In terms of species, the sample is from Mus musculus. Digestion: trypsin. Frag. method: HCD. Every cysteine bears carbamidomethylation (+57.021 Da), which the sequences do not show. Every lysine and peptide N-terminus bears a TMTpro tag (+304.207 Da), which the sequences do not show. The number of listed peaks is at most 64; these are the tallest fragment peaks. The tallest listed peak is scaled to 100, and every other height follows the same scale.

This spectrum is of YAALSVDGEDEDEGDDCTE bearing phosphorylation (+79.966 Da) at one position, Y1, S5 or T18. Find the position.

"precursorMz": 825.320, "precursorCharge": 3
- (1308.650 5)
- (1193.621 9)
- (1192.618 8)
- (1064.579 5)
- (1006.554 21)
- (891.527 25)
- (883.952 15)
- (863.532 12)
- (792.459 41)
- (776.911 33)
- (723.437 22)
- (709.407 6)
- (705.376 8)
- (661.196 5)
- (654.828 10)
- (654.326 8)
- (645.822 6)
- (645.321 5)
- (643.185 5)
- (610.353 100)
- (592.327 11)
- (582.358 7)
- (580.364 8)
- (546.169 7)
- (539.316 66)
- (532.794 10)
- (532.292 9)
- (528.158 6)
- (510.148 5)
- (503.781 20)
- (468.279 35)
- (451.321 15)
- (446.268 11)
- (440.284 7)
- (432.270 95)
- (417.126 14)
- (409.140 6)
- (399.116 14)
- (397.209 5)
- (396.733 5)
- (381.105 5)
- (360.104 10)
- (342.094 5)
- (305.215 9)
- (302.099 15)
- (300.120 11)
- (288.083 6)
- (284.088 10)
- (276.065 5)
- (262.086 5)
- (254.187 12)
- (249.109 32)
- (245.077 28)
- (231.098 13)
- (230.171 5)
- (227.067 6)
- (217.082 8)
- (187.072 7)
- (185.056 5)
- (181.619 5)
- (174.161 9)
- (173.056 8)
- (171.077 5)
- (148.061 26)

Modified at S5: YAALS[+79.9663]VDGEDEDEGDDCTE. Ion(s) b1 at 468.279, b2 at 539.316 and b3 at 610.353: match for S5, no match for Y1. Fits S5, not T18: y2 at 249.109 and y3 at 409.140.

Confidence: very strong
Peak annotations: 610.35 [b3] | 539.32 [b2] | 792.46 [b5-H3PO4] | 468.28 [b1] | 249.11 [y2] | 245.08 [ED internal] | 148.06 [y1] | 891.53 [b6-H3PO4] | 723.44 [b4] | 1006.55 [b7-H3PO4] | 302.10 [DGE internal] | 417.13 [DGED internal] | 231.10 [y2-H2O] | 284.09 [DGE-H2O internal] | 360.10 [DED internal] | 305.22 [cleaved tag] | 1193.62 [b9-H3PO4+i] | 217.08 [ED-CO internal] | 1192.62 [b9-H3PO4] | 173.06 [DG internal] | 440.28 [a1] | 582.36 [a3] | 187.07 [GE internal] | 227.07 [ED-H2O internal] | 409.14 [y3] | 288.08 [GDD internal] | 262.09 [CT internal] | 342.09 [DED-H2O internal] | 276.07 [DC internal]